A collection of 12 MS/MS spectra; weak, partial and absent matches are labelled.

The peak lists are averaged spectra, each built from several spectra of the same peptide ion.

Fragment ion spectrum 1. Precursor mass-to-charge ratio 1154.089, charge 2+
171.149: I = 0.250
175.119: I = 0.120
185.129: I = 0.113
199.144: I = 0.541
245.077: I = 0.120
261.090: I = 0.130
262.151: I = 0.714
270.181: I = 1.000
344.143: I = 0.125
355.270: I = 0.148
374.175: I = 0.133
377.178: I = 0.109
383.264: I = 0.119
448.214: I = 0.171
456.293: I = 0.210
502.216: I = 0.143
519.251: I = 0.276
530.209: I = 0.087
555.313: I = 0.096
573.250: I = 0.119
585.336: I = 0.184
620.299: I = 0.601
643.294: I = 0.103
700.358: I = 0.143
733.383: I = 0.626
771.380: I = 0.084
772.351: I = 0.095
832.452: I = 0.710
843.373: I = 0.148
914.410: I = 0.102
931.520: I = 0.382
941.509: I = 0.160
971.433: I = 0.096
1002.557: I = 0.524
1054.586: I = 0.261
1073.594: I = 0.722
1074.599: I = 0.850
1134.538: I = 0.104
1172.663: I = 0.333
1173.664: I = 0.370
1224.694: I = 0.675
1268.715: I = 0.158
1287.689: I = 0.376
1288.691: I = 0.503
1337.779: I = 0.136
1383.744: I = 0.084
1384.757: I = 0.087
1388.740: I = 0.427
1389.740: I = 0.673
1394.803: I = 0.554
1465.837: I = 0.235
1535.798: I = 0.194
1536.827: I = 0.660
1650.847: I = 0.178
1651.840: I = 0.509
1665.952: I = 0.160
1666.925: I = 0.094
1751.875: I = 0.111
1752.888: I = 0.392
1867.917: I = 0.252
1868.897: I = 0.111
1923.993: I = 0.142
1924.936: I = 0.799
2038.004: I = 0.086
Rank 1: VVALGDTDF[Deamidated]TDVAAVVITAADSR
Match confidence: 99%
PTMs: deamidation on F9; Source protein: Constitutive ornithine decarboxylase (speC, P21169); Location: 22-44; Residues the ladder does not order: G5-D6, T7-D8
Ions assigned:
mz,ion
171.149,a_2
175.119,y_1
185.129,int AL
199.144,b_2
262.151,y_2
270.181,b_3
355.270,a_4
377.178,y_3
383.264,b_4
448.214,y_4
519.251,y_5
555.313,b_6
620.299,y_6
733.383,y_7
771.380,b_8
832.452,y_8
931.520,y_9
1002.557,y_10
1073.594,y_11
1074.599,y_11 13C
1172.663,y_12
1173.664,y_12 13C
1287.689,y_13
1288.691,y_13 13C
1388.740,y_14
1389.740,y_14 13C
2038.004,y_20

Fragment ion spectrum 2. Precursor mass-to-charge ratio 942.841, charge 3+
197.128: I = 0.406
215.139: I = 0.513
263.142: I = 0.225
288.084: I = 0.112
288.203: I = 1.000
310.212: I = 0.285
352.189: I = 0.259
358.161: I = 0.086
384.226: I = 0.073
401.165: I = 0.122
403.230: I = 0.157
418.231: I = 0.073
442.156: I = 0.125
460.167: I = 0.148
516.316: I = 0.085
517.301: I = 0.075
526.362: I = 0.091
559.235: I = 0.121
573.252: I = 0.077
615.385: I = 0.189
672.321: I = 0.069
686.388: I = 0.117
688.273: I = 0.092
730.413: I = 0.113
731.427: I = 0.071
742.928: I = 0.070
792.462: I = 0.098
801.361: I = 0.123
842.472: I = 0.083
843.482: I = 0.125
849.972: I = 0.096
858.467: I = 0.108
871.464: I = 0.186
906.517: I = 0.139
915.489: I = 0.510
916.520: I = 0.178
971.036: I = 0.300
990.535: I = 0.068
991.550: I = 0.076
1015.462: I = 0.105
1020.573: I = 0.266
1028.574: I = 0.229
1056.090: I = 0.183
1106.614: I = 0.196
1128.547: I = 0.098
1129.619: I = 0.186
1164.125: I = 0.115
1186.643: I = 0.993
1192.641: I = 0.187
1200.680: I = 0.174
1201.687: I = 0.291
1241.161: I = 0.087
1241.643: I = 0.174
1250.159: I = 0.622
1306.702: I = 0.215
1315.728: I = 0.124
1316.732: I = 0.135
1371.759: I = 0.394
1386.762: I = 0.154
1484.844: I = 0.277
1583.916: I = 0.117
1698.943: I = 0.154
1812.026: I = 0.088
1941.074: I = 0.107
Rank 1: LTLNGDTAVELDVLK[Carboxymethyl]GTLGQDVIDIR
Match confidence: 90%
PTMs: carboxymethylation on K15; Source protein: Citrate synthase (gltA, P0ABH7); Location: 8-33; Residues the ladder does not order: L1-T2, N4-K15, I25-R26
Ions assigned:
mz,ion
197.128,b_2-H2O
215.139,b_2
288.203,y_2
310.212,b_3-H2O
358.161,int ELD
403.230,y_3
516.316,y_4
615.385,y_5
730.413,y_6
731.427,y_6 13C
858.467,y_7
871.464,y_24+++
915.489,y_8
1028.574,y_9
1129.619,y_10
1186.643,y_11
1241.161,y_23-H2O++
1241.643,y_23-NH3++
1250.159,y_23++
1306.702,y_24++

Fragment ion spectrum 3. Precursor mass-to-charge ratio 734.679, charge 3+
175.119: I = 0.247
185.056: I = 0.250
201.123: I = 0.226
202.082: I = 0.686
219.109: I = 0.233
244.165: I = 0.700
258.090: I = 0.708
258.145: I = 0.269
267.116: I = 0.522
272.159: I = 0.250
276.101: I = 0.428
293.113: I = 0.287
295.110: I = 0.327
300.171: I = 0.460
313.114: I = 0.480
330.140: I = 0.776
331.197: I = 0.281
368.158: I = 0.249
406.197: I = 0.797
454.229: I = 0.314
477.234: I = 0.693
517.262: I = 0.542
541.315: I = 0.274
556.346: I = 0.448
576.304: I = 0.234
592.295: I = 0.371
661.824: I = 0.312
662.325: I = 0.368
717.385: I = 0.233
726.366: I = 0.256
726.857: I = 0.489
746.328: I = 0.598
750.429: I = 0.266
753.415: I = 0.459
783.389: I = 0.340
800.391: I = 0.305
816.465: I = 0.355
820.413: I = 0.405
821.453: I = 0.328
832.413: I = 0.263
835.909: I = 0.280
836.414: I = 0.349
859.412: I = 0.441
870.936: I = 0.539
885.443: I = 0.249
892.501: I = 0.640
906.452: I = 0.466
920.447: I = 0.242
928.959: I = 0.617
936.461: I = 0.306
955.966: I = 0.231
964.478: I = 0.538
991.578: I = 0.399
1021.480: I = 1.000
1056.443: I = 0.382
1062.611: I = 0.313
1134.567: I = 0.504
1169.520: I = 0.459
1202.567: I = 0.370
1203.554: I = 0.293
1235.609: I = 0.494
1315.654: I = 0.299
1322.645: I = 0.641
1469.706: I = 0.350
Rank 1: SNQMTGLFSTIDEK[Carboxymethyl]TSQEK
Match confidence: 90%
PTMs: carboxymethylation on K14; Source protein: Inhibitor of vertebrate lysozyme (ivy, P0AD59); Location: 103-121; Residues the ladder does not order: S1-N2, M4-F8, S9-D12, E13-K14, T15-K19
Ions assigned:
mz,ion
185.056,b_2-NH3
202.082,b_2
258.145,y_2-H2O
313.114,b_3-NH3
330.140,b_3
454.229,y_7++
592.295,y_5
662.325,y_11++
726.857,y_12-H2O++
783.389,y_13-H2O++

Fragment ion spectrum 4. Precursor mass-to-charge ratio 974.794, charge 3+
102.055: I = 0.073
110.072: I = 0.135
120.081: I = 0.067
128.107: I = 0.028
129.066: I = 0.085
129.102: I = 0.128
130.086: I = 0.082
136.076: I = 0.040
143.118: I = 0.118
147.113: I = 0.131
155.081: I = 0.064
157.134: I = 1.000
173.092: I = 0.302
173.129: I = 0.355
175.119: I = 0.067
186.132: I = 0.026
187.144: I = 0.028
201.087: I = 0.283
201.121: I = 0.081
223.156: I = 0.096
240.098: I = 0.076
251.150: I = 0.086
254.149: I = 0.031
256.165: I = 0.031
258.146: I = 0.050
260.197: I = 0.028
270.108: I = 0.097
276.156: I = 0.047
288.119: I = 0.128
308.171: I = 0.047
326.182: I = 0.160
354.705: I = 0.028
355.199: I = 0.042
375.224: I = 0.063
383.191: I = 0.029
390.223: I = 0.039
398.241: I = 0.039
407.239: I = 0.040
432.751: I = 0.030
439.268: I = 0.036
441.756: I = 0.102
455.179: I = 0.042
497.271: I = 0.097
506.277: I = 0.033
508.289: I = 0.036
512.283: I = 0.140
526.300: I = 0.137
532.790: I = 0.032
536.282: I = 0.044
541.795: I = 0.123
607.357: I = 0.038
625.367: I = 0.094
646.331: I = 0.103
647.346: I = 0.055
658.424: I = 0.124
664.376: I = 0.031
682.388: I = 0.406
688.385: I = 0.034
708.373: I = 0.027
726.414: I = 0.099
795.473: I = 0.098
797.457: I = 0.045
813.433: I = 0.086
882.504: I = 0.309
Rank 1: SETDM[Oxidation]ADLDNFDSAKAIAESIGIHVEK
Match confidence: 90%
PTMs: oxidation on M5; Residues the ladder does not order: S1-I17
Ions assigned:
mz,ion
102.055,imm(E)
110.072,imm(H)
120.081,imm(F)
129.102,y_1-H2O
130.086,y_1-NH3
147.113,y_1
256.165,int AIA
258.146,y_2-H2O
270.108,int AES-H2O
276.156,y_2
288.119,int AES
308.171,int GIH
375.224,y_3
398.241,y_7++
407.239,int GIHV
432.751,y_8-H2O++
441.756,y_8++
497.271,y_9-H2O++
506.277,y_9++
512.283,y_4
532.790,y_10-H2O++
541.795,y_10++
607.357,y_5-H2O
625.367,y_5
664.376,y_6-H2O
682.388,y_6
795.473,y_7
882.504,y_8

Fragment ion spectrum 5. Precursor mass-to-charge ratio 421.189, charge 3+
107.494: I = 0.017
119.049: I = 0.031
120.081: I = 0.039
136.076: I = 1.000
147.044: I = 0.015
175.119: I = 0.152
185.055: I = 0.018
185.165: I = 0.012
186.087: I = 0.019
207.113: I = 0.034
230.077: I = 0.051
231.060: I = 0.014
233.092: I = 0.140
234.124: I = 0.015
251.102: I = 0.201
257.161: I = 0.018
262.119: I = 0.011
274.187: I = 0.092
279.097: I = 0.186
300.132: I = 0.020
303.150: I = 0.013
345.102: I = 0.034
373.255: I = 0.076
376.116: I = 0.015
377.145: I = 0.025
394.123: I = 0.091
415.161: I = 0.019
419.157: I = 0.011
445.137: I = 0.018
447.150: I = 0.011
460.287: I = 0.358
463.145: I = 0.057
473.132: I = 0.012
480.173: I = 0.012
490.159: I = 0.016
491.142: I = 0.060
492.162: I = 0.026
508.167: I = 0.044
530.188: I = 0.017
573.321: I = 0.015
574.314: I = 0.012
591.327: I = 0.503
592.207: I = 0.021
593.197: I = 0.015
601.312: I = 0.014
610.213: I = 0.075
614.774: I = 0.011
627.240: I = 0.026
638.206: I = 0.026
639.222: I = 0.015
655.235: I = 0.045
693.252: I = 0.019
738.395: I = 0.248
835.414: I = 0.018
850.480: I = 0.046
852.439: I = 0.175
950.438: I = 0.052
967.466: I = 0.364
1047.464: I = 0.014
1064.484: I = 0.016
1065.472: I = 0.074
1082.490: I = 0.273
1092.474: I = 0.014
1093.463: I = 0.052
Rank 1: YDDNFM[Oxidation]SVVR
Match confidence: 99%
PTMs: oxidation on M6; Source protein: D-galactose/methyl-galactoside binding periplasmic protein MglB (mglB, P0AEE5); Location: 35-44; Residues the ladder does not order: Y1-D2
Ions assigned:
mz,ion
120.081,imm(F)
136.076,imm(Y)
175.119,y_1
230.077,int DN
231.060,int DD
234.124,int NF-CO
251.102,a_2
257.161,y_2-NH3
262.119,int NF
274.187,y_2
279.097,b_2
345.102,int DDN
373.255,y_3
376.116,b_3-H2O
377.145,int DNF
394.123,b_3
460.287,y_4
480.173,a_4
490.159,b_4-H2O
491.142,b_4-NH3
508.167,b_4
627.240,a_5
638.206,b_5-NH3
655.235,b_5

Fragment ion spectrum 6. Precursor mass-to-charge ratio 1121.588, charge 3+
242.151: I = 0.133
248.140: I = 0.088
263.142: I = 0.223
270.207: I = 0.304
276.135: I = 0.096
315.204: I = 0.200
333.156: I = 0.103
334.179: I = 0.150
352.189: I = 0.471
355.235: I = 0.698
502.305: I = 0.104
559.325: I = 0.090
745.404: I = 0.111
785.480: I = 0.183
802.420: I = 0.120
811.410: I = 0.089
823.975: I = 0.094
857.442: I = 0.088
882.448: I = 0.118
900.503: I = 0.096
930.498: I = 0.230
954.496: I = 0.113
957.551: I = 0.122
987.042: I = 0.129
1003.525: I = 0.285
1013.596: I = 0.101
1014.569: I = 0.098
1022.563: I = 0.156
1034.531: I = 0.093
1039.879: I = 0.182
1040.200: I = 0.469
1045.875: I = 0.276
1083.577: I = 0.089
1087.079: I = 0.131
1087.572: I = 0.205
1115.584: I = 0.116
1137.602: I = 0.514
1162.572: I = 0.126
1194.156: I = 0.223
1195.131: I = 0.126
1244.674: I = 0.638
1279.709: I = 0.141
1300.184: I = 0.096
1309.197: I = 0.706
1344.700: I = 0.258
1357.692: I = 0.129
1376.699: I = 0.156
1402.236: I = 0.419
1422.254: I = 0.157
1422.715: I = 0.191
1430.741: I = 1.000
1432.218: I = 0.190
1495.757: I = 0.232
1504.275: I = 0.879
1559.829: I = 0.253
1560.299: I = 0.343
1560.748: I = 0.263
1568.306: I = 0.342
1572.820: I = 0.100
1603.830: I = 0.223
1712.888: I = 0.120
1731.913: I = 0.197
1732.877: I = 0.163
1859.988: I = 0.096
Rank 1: LIQ[Deamidated]FGWETITEALKQGGITLMMDRLSNPAK
Match confidence: 99%
PTMs: deamidation on Q3; Source protein: Ketol-acid reductoisomerase (NADP(+)) (ilvC, P05793); Location: 253-282; Residues the ladder does not order: L1-Q3, T19-L20, D23-N27, P28-K30
Ions assigned:
mz,ion
315.204,y_3
745.404,y_13++
802.420,y_15++
900.503,y_8
930.498,y_17++
987.042,y_18++
1022.563,y_19++
1087.079,y_20++
1087.572,y_20++ 13C
1115.584,precursor-H2O+++
1137.602,y_21++
1162.572,y_10
1194.156,y_22++
1244.674,y_23++
1300.184,y_24-H2O++
1309.197,y_24++
1376.699,y_12
1402.236,y_25++
1430.741,y_26++
1495.757,y_27-NH3++
1504.275,y_27++
1560.299,y_28-NH3++
1603.830,y_15
1731.913,y_16
1859.988,y_17

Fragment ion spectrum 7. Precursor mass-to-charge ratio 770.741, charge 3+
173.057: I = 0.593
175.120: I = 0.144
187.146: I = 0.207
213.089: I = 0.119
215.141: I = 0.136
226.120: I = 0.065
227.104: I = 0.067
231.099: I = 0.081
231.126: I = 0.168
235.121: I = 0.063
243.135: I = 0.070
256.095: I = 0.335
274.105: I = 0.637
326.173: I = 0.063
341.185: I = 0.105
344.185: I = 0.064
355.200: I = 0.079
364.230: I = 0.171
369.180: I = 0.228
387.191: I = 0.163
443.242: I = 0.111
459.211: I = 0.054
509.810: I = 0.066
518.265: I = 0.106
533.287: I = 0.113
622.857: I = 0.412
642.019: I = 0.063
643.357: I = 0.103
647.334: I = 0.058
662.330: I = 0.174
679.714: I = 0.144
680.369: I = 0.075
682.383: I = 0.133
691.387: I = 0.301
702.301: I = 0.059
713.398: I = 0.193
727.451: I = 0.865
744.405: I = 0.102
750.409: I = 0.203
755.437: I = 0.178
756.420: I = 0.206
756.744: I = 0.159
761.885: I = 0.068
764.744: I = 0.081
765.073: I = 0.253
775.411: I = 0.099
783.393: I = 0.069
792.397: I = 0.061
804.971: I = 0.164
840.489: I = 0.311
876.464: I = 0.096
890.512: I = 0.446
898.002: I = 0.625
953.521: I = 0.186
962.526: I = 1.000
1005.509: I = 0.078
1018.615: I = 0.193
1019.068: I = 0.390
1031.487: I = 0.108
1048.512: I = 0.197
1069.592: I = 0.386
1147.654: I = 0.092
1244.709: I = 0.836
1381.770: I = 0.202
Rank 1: [Carbamyl]-ETLEDAVKHPEKYPQLTIR
Match confidence: 99%
PTMs: carbamylation on the N-terminus; Source protein: Autonomous glycyl radical cofactor (grcA, P68066); Location: 81-99; Residues the ladder does not order: P14-I18
Ions assigned:
mz,ion
173.057,b_1
175.120,y_1
187.146,int TL-CO
215.141,int TL
226.120,int PQ
227.104,int PE
235.121,int HP
243.135,int LE
256.095,b_2-H2O
274.105,b_2
326.173,int TLE-H2O
344.185,int TLE
355.200,int PEK
364.230,y_6++
369.180,b_3-H2O
387.191,b_3
459.211,int TLED
509.810,y_8++
518.265,int PEKY
622.857,y_10++
642.019,y_16+++
679.714,y_17+++
682.383,y_11-H2O++
691.387,y_11++
702.301,b_6
713.398,y_18+++
727.451,y_6
755.437,y_12++
764.744,precursor-H2O+++
765.073,precursor-NH3+++
783.393,b_13-H2O++
792.397,b_13++
804.971,y_13++
840.489,y_14++
890.512,y_7
898.002,y_15++
953.521,y_16-H2O++
962.526,y_16++
1018.615,y_8
1019.068,y_17++
1048.512,b_9-H2O
1069.592,y_18++
1147.654,y_9
1244.709,y_10
1381.770,y_11

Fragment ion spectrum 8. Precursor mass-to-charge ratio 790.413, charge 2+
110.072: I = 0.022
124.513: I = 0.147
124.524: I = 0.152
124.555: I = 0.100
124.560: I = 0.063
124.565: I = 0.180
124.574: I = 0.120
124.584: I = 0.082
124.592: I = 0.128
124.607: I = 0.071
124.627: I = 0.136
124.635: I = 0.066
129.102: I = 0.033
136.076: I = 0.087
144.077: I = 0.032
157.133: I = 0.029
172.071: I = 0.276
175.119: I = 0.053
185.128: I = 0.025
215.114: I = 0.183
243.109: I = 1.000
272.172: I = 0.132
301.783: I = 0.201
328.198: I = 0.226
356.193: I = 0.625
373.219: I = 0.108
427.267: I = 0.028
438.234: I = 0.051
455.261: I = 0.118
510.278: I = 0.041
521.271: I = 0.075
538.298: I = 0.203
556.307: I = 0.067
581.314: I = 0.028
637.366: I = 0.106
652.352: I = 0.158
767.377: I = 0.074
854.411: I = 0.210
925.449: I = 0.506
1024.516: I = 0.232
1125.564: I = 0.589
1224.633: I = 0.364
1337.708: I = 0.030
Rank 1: [Carbamidomethyl]-GGAIVTVASDAAHTPR
Match confidence: 99%
PTMs: carbamidomethylation on the N-terminus; Source protein: 2,3-dihydro-2,3-dihydroxybenzoate dehydrogenase (entA, P15047); Location: 123-138; Residues the ladder does not order: G1-G2
Ions assigned:
mz,ion
110.072,imm(H)
144.077,a_2
157.133,int AI-CO
172.071,b_2
175.119,y_1
185.128,int AI
215.114,a_3
243.109,b_3
272.172,y_2
328.198,a_4
356.193,b_4
373.219,y_3
427.267,a_5
455.261,b_5
510.278,y_4
538.298,b_6-H2O
556.307,b_6
581.314,y_5
637.366,b_7-H2O
652.352,y_6
767.377,y_7
854.411,y_8
925.449,y_9
1024.516,y_10
1125.564,y_11
1224.633,y_12
1337.708,y_13

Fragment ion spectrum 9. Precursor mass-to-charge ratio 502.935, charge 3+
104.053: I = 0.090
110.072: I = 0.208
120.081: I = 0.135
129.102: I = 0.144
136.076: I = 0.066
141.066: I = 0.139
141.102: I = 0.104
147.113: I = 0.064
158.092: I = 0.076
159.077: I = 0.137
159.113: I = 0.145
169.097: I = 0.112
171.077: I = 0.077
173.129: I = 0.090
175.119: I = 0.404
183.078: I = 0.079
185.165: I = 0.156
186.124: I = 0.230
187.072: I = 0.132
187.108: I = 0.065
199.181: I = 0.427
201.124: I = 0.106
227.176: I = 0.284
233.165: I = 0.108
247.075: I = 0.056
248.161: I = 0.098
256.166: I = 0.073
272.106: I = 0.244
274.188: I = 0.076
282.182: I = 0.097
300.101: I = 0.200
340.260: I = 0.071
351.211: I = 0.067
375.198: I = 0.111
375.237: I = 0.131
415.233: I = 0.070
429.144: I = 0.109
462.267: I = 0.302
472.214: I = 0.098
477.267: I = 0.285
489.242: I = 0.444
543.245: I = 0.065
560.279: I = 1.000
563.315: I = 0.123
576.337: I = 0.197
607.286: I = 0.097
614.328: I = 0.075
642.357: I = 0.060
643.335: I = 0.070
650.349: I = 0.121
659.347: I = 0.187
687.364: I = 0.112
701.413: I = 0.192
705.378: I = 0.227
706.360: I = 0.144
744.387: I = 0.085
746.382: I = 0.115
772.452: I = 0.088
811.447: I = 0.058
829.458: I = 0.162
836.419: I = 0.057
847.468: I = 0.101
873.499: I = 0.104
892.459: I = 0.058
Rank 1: VLK[Carboxymethyl]FGGTSVANAER
Match confidence: 90%
PTMs: carboxymethylation on K3; Source protein: Bifunctional aspartokinase/homoserine dehydrogenase 1 (thrA, P00561); Location: 3-16; Residues the ladder does not order: V1-T7, A12-E13
Ions assigned:
mz,ion
120.081,imm(F)
158.092,y_1-NH3
175.119,y_1
185.165,a_2
375.198,y_3
472.214,y_4-NH3
489.242,y_4
560.279,y_5
642.357,b_6-H2O
659.347,y_6
744.387,b_7-NH3
746.382,y_7

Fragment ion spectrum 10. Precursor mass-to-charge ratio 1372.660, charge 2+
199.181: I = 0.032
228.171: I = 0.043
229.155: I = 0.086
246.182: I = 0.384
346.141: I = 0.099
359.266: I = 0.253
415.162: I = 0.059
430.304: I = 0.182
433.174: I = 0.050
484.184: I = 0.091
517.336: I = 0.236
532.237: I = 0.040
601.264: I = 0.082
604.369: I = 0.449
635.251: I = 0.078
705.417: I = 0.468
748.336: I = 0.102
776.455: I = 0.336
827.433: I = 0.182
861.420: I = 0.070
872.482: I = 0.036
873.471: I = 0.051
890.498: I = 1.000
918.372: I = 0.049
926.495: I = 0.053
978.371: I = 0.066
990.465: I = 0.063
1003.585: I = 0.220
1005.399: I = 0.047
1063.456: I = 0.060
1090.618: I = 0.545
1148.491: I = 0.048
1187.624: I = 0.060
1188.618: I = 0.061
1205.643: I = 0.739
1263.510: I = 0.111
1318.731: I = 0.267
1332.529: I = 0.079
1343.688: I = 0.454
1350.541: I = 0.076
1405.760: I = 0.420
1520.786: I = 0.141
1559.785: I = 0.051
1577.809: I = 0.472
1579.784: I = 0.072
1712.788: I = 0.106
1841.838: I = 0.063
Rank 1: QFSSC[Carbamidomethyl]VLIECGDSLDSINATSSAIVK
Match confidence: 99%
PTMs: carbamidomethylation on C5; Source protein: Ribonucleoside-diphosphate reductase 1 subunit alpha (nrdA, P00452); Location: 221-246; Residues the ladder does not order: Q1-C10, V25-K26
Ions assigned:
mz,ion
228.171,y_2-H2O
229.155,y_2-NH3
246.182,y_2
346.141,b_3-NH3
359.266,y_3
430.304,y_4
433.174,b_4-NH3
517.336,y_5
604.369,y_6
705.417,y_7
776.455,y_8
872.482,y_9-H2O
873.471,y_9-NH3
890.498,y_9
1003.585,y_10
1090.618,y_11
1187.624,y_12-H2O
1188.618,y_12-NH3
1205.643,y_12
1318.731,y_13
1405.760,y_14
1520.786,y_15
1559.785,y_16-H2O
1577.809,y_16

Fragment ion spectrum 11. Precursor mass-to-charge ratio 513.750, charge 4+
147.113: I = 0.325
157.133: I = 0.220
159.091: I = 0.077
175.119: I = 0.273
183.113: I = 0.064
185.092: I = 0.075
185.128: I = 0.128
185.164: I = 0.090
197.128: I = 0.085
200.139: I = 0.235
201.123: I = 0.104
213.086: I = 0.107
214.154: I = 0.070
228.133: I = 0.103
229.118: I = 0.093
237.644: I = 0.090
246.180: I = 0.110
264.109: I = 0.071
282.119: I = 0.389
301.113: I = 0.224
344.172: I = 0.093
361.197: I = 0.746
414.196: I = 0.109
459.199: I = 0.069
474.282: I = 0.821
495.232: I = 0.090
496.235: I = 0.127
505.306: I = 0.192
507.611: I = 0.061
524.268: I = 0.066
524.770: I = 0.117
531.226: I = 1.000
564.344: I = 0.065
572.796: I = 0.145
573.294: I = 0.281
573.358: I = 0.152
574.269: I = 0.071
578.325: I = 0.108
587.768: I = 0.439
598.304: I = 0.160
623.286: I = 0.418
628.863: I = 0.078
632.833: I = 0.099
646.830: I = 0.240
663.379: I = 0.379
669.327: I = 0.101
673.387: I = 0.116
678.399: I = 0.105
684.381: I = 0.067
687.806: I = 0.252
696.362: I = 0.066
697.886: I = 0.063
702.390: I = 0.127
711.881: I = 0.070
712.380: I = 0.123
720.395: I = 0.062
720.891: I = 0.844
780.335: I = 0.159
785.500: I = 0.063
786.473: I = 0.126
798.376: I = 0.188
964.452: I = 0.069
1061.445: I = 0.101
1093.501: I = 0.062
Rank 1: SGHPGAPM[Carbamidomethyl]GMADIAEVLWR
Match confidence: 45%
Other possibilities: SGHPGAPMGM[Carbamidomethyl]ADIAEVLWR (40%)
The doubt is over which residue is modified.
Source protein: Transketolase 1 (tktA, P27302); Location: 24-42
Ions assigned for the first candidate:
mz,ion
159.091,imm(W)
175.119,y_1
237.644,y_3++
264.109,b_3-H2O
282.119,b_3
344.172,y_2-NH3
361.197,y_2
474.282,y_3
684.381,y_5-H2O
702.390,y_5

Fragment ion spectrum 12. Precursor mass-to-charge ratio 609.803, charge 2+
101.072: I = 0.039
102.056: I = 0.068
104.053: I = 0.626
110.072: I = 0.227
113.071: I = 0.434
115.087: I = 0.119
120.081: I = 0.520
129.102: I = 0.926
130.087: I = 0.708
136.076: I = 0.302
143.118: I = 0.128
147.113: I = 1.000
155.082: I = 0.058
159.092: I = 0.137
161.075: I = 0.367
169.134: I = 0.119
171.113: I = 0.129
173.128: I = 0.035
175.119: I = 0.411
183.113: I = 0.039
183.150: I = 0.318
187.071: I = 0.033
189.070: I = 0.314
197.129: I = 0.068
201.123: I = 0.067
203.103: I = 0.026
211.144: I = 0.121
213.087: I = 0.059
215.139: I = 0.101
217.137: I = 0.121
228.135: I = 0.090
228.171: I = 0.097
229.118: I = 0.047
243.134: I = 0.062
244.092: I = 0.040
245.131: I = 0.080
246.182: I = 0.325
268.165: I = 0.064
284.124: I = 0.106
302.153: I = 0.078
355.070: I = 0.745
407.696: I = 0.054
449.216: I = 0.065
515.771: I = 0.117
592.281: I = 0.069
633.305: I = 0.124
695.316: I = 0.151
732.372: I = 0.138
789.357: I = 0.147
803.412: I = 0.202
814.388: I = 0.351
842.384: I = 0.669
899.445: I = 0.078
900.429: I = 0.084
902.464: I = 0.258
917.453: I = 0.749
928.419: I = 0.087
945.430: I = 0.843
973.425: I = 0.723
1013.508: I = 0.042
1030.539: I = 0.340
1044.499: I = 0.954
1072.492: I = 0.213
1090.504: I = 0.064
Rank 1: GMINAVSFMVK with a sodium ion in place of a proton (+21.982 Da) (unlocalised)
Match confidence: 99%
Source protein: Large ribosomal subunit protein uL30 (rpmD, P0AG51); Location: 46-56
Ions assigned:
mz,ion
104.053,imm(M)
120.081,imm(F)
161.075,a_2
189.070,b_2
268.165,y_2
302.153,b_3
515.771,y_9++
633.305,y_5
732.372,y_6
803.412,y_7
899.445,y_8-H2O
900.429,y_8-NH3
917.453,y_8
1013.508,y_9-NH3
1030.539,y_9

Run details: Species: Escherichia coli. Fragmentation used: HCD.